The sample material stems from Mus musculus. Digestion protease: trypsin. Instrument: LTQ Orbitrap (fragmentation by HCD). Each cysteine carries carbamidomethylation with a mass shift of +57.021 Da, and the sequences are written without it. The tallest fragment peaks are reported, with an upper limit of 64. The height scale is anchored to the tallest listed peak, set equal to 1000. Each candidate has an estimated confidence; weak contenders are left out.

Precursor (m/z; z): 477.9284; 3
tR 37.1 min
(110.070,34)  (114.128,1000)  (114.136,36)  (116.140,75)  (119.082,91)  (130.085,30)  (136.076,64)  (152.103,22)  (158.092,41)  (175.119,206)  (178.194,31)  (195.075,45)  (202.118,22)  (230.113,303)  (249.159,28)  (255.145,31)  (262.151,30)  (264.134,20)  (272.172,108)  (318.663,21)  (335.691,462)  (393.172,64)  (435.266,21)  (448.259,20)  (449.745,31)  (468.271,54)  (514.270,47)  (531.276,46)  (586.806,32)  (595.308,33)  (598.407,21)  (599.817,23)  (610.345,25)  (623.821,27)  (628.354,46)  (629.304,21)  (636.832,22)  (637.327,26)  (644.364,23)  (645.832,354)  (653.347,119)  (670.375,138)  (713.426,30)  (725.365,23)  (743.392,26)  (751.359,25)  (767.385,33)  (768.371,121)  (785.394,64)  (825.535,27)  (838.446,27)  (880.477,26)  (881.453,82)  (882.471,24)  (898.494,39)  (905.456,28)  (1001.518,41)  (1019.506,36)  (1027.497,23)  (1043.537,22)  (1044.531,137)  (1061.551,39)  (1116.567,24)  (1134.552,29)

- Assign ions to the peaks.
  a1	114.13
imm. Y	136.08
y1-NH3	158.09
y1	175.12
internal-TQ-CO	202.12
internal-TQ	230.11
y2-NH3	255.15
y2	272.17
y6++	335.69
y8++	449.75
y4-NH3	468.27
y9++	531.28
y10++	595.31
y11-H2O++	636.83
y11++	645.83
y6-NH3	653.35
y6	670.38
y7-H2O	767.39
y7-NH3	768.37
y8-H2O	880.48
y8-NH3	881.45
y8	898.49
y9-H2O	1043.54
y9-NH3	1044.53
y9	1061.55

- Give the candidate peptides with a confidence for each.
  1. [Dimethyl]-LTQYIDGQGRPR | 0.90